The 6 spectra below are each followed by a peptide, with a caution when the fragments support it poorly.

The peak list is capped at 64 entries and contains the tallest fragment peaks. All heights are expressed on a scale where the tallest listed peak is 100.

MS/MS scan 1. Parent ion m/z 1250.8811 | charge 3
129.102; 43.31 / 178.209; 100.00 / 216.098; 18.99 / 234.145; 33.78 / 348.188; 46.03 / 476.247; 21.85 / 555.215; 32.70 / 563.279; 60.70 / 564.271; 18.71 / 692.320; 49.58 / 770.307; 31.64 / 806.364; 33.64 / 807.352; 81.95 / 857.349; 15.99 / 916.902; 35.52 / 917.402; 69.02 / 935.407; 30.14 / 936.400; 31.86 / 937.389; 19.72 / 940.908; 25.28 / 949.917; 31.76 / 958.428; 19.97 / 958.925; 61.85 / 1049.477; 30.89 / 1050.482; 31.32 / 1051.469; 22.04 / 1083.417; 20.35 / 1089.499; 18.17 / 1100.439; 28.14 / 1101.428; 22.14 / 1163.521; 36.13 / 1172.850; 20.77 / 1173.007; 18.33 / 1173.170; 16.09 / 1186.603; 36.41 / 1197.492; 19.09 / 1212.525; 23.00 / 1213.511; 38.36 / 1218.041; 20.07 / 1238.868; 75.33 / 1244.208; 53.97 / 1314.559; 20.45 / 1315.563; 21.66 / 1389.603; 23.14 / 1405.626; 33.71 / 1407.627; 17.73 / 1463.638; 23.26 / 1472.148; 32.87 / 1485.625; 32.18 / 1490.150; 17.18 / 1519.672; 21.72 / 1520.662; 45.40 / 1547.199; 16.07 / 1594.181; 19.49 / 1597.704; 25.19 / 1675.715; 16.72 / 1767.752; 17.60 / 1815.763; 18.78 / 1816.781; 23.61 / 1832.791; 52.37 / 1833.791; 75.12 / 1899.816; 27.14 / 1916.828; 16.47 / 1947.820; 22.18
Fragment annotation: nothing assigned
Proposed peptide: unknown
Precursor neutral mass: 3749.621 Da

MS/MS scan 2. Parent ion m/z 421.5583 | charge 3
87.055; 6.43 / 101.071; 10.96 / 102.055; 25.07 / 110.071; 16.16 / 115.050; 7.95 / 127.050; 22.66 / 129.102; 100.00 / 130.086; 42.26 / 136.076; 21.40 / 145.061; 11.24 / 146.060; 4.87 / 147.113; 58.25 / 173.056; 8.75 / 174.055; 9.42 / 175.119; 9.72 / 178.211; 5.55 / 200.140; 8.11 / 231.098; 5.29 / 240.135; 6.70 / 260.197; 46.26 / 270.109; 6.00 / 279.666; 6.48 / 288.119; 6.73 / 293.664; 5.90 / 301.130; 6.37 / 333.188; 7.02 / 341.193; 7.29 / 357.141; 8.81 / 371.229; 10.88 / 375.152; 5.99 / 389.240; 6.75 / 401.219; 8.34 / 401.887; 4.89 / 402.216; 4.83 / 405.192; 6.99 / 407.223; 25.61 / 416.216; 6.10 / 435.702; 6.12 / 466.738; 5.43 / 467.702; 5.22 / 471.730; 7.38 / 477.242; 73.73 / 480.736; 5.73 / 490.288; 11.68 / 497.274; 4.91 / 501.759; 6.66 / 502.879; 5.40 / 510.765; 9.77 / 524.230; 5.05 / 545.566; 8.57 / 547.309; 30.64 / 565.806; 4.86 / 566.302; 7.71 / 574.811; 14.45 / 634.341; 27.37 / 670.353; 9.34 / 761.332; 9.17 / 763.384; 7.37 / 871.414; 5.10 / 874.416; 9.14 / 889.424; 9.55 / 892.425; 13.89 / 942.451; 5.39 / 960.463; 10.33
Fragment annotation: y1 at 147.113; y2 at 260.197; y3 at 389.240; y4 at 490.288; y5 at 547.309; y6 at 634.341; y7 at 763.384; y8 at 892.425; y9²⁺ at 510.765; y10²⁺ at 574.811; y1-H2O at 129.102; y1-NH3 at 130.086; y3-H2O at 371.229; y8-H2O at 874.416; y10-H2O²⁺ at 565.806; y10-NH3²⁺ at 566.302; int. GTE-H2O at 270.109; int. GTE at 288.119; int. ESGT at 375.152; immonium E at 102.055
Proposed peptide: [Acetyl]-AKKEESGTEIK at M+1 (high)
Intensity explained: 50%
Precursor neutral mass: 1261.653 Da (M+1 peak)
Order taken from the database: none

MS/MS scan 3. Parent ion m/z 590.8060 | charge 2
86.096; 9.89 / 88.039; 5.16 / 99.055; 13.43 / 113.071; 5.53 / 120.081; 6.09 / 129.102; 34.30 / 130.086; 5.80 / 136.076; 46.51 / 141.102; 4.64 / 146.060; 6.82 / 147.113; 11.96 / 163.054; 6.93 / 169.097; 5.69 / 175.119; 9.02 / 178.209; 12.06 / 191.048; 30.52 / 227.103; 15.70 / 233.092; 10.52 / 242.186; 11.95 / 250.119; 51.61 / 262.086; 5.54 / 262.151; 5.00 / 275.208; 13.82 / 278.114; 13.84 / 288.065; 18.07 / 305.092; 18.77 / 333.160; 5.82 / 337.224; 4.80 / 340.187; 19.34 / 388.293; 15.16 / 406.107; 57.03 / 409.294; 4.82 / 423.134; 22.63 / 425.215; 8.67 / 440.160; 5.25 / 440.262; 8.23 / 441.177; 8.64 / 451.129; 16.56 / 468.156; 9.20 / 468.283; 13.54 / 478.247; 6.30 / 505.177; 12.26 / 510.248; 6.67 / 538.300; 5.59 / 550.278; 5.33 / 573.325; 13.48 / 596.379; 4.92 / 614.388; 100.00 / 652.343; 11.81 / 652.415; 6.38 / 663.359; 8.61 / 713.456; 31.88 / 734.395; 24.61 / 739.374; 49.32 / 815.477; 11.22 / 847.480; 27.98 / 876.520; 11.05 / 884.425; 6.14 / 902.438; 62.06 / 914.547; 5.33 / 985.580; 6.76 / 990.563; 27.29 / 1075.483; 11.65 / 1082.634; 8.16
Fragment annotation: y1 at 147.113; y2 at 275.208; y3 at 388.293; y5 at 614.388; y6 at 713.456; y7 at 876.520; y8 at 990.563; y1-H2O at 129.102; y1-NH3 at 130.086; y5-H2O at 596.379; int. PEL at 340.187; int. PELK at 468.283; immonium L/I at 86.096; immonium Y at 136.076
Proposed peptide: [Acetyl]-M[Oxidation]NYVPELKK at M+1 (high); else [Acetyl]-M[Oxidation]N[Deamidated]YVPELKK (very low)
Intensity explained: 33%
Precursor neutral mass: 1179.597 Da (M+1 peak)
Order taken from the database: P5-E6

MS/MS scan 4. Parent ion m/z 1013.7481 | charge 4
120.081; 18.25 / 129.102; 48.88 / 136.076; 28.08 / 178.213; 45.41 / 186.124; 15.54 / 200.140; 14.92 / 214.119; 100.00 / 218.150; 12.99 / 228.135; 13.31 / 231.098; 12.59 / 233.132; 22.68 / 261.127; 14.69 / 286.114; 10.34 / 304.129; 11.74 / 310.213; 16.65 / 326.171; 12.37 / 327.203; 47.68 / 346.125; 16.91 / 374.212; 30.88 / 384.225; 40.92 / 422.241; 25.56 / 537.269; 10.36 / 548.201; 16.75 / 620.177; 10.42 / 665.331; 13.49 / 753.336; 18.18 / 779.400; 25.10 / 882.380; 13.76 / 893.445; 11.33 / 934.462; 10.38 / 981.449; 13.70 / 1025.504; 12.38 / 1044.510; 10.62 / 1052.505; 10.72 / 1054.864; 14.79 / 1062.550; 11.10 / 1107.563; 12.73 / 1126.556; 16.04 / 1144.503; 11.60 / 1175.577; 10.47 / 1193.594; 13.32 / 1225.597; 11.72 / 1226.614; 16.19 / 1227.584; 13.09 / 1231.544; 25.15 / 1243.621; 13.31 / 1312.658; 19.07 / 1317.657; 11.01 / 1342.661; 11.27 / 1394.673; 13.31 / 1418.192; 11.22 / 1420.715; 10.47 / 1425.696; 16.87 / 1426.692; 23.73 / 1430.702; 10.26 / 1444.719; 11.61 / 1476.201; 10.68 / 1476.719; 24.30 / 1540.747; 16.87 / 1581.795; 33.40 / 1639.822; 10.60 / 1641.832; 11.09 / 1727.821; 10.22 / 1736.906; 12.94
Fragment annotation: nothing assigned
Proposed peptide: unidentified
Precursor neutral mass: 4050.963 Da

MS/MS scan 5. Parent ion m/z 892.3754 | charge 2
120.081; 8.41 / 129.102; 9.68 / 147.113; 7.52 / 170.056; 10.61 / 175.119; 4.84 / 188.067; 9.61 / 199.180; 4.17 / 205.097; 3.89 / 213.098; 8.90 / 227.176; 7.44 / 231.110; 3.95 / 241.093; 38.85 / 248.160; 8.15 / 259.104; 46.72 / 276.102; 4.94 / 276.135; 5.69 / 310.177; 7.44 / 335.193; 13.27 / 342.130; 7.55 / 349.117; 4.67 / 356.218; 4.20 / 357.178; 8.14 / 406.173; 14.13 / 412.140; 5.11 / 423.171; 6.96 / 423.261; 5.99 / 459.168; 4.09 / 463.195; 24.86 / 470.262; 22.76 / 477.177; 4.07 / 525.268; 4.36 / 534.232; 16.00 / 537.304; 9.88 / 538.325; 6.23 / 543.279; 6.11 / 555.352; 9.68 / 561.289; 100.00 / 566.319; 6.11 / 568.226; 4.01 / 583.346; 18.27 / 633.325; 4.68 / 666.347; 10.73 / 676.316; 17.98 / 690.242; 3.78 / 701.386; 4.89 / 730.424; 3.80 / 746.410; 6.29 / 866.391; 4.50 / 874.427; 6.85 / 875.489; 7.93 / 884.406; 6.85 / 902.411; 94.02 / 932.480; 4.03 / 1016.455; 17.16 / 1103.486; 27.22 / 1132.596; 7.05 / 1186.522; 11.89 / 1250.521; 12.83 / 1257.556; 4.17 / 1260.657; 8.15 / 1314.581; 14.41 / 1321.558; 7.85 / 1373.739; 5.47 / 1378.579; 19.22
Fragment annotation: y1 at 147.113; y2 at 248.160; y3 at 335.193; y5 at 561.289; y6 at 676.316; y8 at 902.411; y9 at 1016.455; y10 at 1103.486; y11 at 1250.521; y12 at 1321.558; y13 at 1378.579; y1-H2O at 129.102; y5-H2O at 543.279; y8-H2O at 884.406; y11-CH4SO at 1186.522; y12-CH4SO at 1257.556; y13-CH4SO at 1314.581; int. FG at 205.097; int. GAM[Oxidation] at 276.102; int. AFG at 276.135; int. PED at 342.130; int. M[Oxidation]SN at 349.117; int. FGAM[Oxidation] at 423.171; int. PEDPE at 568.226; immonium F at 120.081
Proposed peptide: [Acetyl]-GSAFGAM[Oxidation]SNPEDPESTK at M+1 (very high)
Intensity explained: 52%
Precursor neutral mass: 1782.736 Da (M+1 peak)
Order taken from the database: G1-F4, P10-E11, P13-E14

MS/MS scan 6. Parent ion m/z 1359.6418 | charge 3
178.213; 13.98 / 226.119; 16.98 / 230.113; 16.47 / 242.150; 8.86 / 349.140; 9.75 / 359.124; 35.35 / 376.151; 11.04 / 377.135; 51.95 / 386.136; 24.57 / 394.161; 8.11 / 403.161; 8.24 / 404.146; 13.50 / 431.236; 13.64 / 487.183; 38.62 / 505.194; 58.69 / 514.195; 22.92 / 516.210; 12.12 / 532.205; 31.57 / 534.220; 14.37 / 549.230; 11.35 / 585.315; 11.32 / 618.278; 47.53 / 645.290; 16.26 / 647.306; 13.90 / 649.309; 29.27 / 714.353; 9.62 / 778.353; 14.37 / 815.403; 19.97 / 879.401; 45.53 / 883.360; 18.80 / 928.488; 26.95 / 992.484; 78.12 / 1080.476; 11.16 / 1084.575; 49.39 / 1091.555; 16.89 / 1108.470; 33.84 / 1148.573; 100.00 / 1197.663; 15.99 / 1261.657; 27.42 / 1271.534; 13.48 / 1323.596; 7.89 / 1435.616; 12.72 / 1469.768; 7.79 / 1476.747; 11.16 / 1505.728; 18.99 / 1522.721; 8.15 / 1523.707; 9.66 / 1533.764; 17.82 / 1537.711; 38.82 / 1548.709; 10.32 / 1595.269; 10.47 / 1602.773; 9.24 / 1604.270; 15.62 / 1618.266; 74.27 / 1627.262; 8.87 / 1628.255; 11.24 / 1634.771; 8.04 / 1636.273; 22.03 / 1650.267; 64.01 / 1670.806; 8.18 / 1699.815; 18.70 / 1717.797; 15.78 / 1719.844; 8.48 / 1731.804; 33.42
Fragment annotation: nothing assigned
Proposed peptide: none found
Precursor neutral mass: 4075.904 Da

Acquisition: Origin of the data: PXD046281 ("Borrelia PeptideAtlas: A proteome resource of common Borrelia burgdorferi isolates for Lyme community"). Organism: Borreliella burgdorferi. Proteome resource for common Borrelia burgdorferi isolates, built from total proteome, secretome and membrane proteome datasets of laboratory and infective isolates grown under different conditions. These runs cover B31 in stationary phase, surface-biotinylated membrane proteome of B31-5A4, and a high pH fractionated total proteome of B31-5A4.